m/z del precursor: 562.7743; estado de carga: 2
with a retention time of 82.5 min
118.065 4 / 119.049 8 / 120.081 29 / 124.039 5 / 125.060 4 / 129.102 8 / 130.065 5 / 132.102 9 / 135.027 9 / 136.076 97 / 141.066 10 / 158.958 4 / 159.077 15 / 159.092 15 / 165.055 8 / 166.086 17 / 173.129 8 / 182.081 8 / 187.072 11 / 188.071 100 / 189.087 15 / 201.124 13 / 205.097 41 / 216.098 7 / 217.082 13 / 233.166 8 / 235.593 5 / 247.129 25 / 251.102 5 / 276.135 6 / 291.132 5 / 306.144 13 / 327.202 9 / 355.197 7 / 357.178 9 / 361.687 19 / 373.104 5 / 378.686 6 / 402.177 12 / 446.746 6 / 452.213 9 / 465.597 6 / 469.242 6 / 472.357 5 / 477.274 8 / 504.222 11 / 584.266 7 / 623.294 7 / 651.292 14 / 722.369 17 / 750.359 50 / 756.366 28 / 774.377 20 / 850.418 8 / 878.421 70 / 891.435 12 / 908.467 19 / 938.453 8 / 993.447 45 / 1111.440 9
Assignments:
878.421	b7
750.359	b6
993.447	b8
120.081	F immonium
247.129	y2
908.467	y7
722.369	a6
189.087	a2
651.292	b5
217.082	b2
891.435	y7-NH3
504.222	b4
132.102	y1
357.178	y3-H2O
623.294	a5
Suggested sequence: SEMRFVQDL
Posterior probability: 0.99
Lower-ranked matches: nothing close
Modifications: none
Chemical formula: C48H77N13O16S
Error: +0.8 ppm
Explained intensity: 36%
Backbone bonds with an ion: 6 of 8
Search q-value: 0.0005
Protein's organism: Homo sapiens
Observed mass: 1123.534 Da
Order not fixed by the main ion series: S1-E2, M3-R4

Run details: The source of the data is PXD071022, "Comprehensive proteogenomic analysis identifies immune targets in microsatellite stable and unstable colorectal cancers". The sample originates from Homo sapiens. Conditions of this sample: material: primary tumor tissue (colon); clinical group: colorectal signet ring cell carcinoma; extract: HLA class I peptides (W6/32 immunoprecipitation). There was no protease digestion in this experiment. MS used: Orbitrap Ascend.